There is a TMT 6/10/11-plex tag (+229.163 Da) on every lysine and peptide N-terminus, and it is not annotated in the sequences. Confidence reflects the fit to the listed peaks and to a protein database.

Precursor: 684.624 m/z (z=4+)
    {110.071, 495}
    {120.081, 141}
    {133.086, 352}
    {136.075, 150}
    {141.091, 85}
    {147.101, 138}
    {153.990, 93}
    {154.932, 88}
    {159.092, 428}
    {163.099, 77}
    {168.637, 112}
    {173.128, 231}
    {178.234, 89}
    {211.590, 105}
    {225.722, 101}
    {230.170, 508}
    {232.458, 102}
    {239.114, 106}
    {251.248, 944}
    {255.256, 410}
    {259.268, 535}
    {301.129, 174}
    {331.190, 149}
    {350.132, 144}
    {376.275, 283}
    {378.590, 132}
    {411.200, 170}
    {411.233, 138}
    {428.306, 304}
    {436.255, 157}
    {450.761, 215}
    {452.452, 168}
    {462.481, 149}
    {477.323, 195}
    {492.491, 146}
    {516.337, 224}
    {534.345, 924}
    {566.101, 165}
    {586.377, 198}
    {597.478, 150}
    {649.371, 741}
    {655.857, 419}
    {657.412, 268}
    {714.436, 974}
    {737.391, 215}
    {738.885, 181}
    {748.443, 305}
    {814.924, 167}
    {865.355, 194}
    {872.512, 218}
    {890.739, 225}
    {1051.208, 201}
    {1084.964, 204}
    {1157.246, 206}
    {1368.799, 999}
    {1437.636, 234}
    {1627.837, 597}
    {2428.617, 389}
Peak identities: 714.436 -> b6; 534.345 -> y3; 649.371 -> y4; 1627.837 -> b14-H2O; 230.170 -> whole tag; 110.071 -> immonium H; 159.092 -> immonium W; 655.857 -> b11++; 748.443 -> y5; 428.306 -> b2; 376.275 -> y1; 657.412 -> b5; 516.337 -> y3-H2O; 737.391 -> b12++; 586.377 -> b4; 477.323 -> y2; 301.129 -> int(HY); 411.200 -> int(TATH); 136.075 -> immonium Y; 239.114 -> int(TH)
Candidate sequences:
1. VVSAAGWTATHYATQLTVDGTK (prob. 0.99)
Elemental formula: C117[13C]8H197N29[15N]2O37
Cleavages seen: 11 of 21
From protein: Seed biotin-containing protein SBP65 (KIW84_057599, A0A9D4X1H4)
Organism: Pisum sativum
Observed mass: 2734.467 Da
Stretches of unproven order: V1-V2, S3-A4, W7-H11, A13-T17

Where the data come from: Origin (species): Lathyrus oleraceus subsp. oleraceus. The sample: material: seed protein isolate. The proteins had been digested by trypsin. Acquisition instrument: Q Exactive.